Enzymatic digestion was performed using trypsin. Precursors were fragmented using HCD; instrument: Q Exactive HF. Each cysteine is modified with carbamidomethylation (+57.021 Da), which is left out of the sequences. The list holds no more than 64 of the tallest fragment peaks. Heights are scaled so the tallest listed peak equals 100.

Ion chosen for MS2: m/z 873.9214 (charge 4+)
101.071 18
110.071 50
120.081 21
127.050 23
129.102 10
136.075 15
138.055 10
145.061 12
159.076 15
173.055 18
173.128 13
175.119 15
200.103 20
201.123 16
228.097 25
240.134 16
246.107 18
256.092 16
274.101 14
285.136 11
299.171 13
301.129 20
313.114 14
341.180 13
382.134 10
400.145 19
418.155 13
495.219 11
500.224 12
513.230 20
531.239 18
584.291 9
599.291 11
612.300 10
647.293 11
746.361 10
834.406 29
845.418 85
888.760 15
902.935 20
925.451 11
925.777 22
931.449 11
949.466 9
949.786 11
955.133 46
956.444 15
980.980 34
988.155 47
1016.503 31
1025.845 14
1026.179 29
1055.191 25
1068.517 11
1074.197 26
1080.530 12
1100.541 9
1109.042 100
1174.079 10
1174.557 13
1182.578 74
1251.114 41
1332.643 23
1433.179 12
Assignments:
175.119,y1+
584.291,y5+
902.935,y16++
980.980,y18++
1016.503,y19++
1109.042,y21++
1182.578,y22++
1251.114,y23++
834.406,y23+++
1332.643,y24++
888.760,y24+++
931.449,y25+++
955.133,y26+++
988.155,y27+++
1025.845,y28+++
173.055,b2+
274.101,b3+
418.155,b5+
531.239,b6+
1080.530,b21++
956.444,y9-H2O+
1100.541,y21-NH3++
1174.079,y22-NH3++
256.092,b3-H2O+
313.114,b4-H2O+
400.145,b5-H2O+
513.230,b6-H2O+
612.300,b7-H2O+
145.061,a2+
246.107,a3+
159.076,TG internal
173.128,SL-CO internal
200.103,AQ internal
201.123,SL internal
285.136,HF internal
299.171,VAQ internal
301.129,YH internal
500.224,AQYH internal
101.071,imm(Q)
110.071,imm(H)
120.081,imm(F)
136.075,imm(Y)
1026.179,y28+++ 13C
First choice: GDTGSLVAQYHFGQAGVDSLRPYVEGGFGHQSR [very strong]
Modified residues: none
Calculated monoisotopic mass: 3491.6607 Da
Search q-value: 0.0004
Observed mass: 3491.656 Da